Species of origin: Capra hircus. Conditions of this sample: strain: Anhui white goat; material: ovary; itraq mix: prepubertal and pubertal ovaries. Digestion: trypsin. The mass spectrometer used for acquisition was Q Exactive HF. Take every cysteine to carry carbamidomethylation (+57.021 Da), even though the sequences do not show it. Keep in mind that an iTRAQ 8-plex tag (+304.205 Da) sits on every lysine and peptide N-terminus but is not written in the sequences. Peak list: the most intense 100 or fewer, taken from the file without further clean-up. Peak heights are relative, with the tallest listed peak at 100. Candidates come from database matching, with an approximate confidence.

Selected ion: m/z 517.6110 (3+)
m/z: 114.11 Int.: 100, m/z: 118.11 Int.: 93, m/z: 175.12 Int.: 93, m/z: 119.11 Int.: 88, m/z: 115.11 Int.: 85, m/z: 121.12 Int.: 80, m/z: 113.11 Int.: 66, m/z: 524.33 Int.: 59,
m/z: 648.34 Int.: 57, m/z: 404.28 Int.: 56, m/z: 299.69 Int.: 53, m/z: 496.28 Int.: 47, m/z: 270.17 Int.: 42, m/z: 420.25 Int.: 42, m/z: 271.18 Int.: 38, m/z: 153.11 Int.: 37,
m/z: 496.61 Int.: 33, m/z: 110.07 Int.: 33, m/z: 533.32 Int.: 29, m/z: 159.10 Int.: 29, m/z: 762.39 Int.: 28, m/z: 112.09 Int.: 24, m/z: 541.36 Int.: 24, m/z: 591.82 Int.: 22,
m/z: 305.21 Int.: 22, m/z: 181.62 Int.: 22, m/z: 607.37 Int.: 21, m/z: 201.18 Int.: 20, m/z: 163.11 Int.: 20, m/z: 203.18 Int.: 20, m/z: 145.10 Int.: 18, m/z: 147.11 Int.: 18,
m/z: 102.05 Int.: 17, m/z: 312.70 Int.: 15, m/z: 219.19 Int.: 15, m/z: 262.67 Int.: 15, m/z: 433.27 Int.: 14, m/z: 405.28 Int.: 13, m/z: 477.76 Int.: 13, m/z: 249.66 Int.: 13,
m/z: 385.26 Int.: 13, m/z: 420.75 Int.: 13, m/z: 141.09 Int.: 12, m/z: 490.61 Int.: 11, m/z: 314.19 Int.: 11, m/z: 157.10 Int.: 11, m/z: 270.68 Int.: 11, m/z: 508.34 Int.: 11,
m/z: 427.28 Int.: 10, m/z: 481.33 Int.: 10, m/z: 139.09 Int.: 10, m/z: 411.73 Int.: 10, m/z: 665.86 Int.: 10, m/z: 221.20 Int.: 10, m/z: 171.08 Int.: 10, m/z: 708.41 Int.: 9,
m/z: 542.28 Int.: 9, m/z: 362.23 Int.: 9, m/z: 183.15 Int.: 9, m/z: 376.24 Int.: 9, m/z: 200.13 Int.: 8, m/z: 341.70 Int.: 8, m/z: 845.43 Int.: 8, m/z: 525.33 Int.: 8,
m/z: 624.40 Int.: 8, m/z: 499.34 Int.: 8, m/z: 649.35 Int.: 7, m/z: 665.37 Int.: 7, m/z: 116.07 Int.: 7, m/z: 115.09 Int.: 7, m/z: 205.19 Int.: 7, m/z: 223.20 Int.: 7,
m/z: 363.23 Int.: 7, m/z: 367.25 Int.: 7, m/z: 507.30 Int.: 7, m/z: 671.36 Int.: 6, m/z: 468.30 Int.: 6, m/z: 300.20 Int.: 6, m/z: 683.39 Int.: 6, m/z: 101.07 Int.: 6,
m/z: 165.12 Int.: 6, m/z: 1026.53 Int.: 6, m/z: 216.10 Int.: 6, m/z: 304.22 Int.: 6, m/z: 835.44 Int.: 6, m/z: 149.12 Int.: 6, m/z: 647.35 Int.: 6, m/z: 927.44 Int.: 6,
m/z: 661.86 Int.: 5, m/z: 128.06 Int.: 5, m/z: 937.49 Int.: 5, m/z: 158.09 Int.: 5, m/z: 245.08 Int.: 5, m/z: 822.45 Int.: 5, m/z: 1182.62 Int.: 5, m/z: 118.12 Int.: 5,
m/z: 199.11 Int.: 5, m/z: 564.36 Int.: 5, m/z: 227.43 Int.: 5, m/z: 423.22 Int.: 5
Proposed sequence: VEDNTM(ox)PIRR
ID confidence: 0.99
PTMs: oxidation on M6
Chemical formula: C57[13C]7H111N20[15N]O21S
Cleavages seen: 6 of 9
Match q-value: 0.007
Neutral mass: 1549.811 Da
Ion assignments:
102.05  Imm-E
112.09  Imm-R-NH3
113.11  reporter
114.11  reporter
115.11  reporter
118.11  reporter
118.12  reporter
119.11  reporter
121.12  reporter
158.09  y1-NH3
175.12  y1
262.67  y4-NH3++
271.18  y4++
314.19  y2-NH3
367.25  int. PIR
404.28  b1
427.28  y3-NH3
496.28  parent-CH4SO+++
496.61  parent-CH4SO+++ isotope
524.33  y4-NH3
525.33  y4-NH3 isotope
533.32  b2
541.36  y4
624.40  y5-CH4SO
648.34  b3
649.35  b3 isotope
671.36  y5-NH3
762.39  b4
845.43  b5-H2O